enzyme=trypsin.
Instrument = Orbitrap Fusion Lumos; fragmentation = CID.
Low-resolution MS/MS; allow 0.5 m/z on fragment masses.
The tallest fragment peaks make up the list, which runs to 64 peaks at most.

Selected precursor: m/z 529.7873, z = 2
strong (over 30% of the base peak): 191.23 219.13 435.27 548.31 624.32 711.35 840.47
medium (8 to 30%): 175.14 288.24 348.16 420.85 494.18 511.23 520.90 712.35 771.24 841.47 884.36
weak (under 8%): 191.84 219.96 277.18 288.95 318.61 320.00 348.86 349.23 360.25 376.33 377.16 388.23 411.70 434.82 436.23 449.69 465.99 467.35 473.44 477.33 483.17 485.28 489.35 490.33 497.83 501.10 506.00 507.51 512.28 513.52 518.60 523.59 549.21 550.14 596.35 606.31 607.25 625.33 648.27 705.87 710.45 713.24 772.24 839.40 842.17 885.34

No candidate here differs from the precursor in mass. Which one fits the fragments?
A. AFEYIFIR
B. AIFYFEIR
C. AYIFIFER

A; AFEYIFIR.

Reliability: 99%
Annotation:
  175.14 y1
  191.23 a2
  219.13 b2
  288.24 y2
  348.16 b3
  420.85 y6^2+
  435.27 y3
  436.23 y3 isotope
  483.17 a4
  494.18 y7^2+ or b4-NH3
  511.23 b4
  512.28 b4 isotope
  520.90 precursor-H2O^2+
  548.31 y4
  549.21 y4 isotope
  596.35 a5
  606.31 b5-H2O
  607.25 b5-H2O isotope
  624.32 b5
  625.33 b5 isotope
  711.35 y5
  712.35 y5 isotope
  771.24 b6
  772.24 b6 isotope
  840.47 y6
  841.47 y6 isotope
  884.36 b7
  885.34 b7 isotope